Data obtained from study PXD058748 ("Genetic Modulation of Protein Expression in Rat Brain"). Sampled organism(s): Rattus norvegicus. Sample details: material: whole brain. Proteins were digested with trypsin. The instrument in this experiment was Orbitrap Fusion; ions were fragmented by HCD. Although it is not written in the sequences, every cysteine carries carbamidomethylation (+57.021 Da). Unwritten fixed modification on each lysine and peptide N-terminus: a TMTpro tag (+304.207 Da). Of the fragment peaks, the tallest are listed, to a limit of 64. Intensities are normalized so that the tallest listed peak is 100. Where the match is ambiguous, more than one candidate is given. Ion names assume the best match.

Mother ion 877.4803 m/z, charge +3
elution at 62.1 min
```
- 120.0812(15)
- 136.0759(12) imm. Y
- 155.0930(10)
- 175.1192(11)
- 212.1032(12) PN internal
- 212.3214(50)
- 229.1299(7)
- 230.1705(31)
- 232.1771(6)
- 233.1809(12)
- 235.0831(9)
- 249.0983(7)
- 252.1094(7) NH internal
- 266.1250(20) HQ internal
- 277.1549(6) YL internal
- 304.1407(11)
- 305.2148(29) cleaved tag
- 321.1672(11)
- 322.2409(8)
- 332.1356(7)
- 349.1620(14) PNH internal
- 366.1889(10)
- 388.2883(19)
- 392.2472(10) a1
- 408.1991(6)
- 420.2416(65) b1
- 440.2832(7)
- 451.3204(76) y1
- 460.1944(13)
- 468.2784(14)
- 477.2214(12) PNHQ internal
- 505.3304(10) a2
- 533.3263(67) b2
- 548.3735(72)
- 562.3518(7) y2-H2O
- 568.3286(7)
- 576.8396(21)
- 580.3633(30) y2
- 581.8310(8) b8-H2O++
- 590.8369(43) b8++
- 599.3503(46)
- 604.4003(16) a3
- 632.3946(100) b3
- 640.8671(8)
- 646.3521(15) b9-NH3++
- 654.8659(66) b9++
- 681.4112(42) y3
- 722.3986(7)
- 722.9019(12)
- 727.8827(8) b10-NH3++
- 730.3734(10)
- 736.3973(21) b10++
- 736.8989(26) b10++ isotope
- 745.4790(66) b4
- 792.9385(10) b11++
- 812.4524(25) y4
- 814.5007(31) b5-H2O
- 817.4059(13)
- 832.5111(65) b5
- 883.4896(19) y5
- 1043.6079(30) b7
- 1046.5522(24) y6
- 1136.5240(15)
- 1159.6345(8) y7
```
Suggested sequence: DLVLSPNHQYLYAMTEK
P(correct): 99%
Alternative assignments: -
Elemental formula: C107[13C]14H190N24[15N]4O34S | Calculated mass: 2629.4071 Da | Error: +4.5 ppm | Matched intensity: 68% | Source protein: Plexin-A1 (Plxna1, A0A8I6AGW9) | Protein positions: 588-604 | Species: Rattus norvegicus | Order taken from the database: P6-N7